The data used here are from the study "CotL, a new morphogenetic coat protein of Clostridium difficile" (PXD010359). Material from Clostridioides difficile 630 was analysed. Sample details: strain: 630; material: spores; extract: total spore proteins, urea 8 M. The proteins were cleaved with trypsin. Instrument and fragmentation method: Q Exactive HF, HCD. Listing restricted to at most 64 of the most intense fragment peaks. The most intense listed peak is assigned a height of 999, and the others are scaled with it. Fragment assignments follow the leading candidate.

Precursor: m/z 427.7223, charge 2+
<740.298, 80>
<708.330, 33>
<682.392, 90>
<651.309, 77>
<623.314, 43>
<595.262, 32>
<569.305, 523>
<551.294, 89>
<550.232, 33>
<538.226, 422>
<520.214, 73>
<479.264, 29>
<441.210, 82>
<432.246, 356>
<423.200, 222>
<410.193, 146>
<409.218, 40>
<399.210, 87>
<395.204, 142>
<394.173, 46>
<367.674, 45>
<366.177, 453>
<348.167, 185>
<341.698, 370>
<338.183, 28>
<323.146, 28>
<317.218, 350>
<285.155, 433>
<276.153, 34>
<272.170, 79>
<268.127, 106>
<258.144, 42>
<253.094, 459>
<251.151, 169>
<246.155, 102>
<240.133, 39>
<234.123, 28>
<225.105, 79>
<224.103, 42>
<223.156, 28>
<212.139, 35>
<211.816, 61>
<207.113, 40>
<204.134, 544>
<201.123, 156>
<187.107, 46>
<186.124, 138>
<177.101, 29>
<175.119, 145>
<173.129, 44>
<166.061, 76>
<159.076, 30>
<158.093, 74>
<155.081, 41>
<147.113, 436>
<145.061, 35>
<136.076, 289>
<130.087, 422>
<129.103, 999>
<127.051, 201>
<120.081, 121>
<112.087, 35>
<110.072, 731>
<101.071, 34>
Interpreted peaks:
147.113 y1 +K
204.134 y2 +G
317.218 y3 +I
432.246 y4 +D
569.305 y5 +H
285.155 y5^2+
682.392 y6 +I
341.698 y6^2+
399.210 y7^2+ +D
423.200 b4
538.226 b5 +D
651.309 b6 +I
708.330 b7 +G
129.103 y1-18
130.087 y1-17
186.124 y2-18
187.107 y2-17
551.294 y5-18
276.153 y5-18^2+
268.127 b3-18
520.214 b5-18
145.061 a2
258.144 a3
395.204 a4
623.314 a6
223.156 int. IH-28
251.151 int. IH
253.094 int. HD
366.177 int. DIH
479.264 int. IHDI
110.072 imm. H
Hits: {"GDIHDIGK": "99%"}
Mods: none
Chemical formula: C36H59N11O13
Intensity explained: 76%
Cleavages seen: 7 of 7
Species: Clostridioides difficile
Order not shown by the fragments: none